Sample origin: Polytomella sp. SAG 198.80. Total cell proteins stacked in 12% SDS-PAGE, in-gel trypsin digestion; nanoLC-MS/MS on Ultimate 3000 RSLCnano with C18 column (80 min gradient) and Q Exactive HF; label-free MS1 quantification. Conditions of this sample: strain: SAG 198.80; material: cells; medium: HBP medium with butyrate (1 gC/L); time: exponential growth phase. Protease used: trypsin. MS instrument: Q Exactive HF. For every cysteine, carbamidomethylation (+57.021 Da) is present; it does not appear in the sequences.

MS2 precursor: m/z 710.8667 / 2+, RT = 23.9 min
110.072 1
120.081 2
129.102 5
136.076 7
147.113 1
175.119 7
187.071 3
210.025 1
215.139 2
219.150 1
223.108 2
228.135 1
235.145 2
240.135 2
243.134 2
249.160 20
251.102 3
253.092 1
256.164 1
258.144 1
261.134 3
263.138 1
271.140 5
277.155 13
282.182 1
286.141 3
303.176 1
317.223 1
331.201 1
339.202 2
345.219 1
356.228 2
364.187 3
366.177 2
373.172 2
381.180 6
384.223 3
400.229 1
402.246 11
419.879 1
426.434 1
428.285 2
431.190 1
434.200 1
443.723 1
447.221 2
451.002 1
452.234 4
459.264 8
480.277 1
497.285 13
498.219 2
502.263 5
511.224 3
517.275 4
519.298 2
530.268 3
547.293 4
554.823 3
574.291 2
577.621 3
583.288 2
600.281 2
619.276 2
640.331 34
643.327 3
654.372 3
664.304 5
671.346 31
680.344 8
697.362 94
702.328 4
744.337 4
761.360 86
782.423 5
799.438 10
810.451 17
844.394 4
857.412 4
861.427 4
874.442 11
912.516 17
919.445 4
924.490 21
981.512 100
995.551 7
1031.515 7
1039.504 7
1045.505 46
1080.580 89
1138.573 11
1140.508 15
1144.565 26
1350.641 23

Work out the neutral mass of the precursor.
That works out to 1419.719 Da: (m/z − 1.00728) × 2.

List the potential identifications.
IYVGNLPM(ox)DVQR
Posterior probability: 99%
Other candidates: none

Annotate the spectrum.
Y immonium (136.076) | y1 (175.119) | a2 (249.160) | int VGN (271.140) | b2 (277.155) | y2 (303.176) | y6²⁺ (381.180) | int VGNL (384.223) | y3 (402.246) | int YVGN (434.200) | y4 (517.275) | b5-NH3 (530.268) | b5 (547.293) | y5 (664.304) | y6-CH4SO (697.362) | y6-NH3 (744.337) | y6 (761.360) | y7-NH3 (857.412) | y7 (874.442) | y8-CH4SO (924.490) | y9-CH4SO (981.512) | y9 (1045.505) | y10-CH4SO (1080.580) | y10 (1144.565)

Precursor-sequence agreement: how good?
Theoretical m/z 710.8663; mass error +0.6 ppm.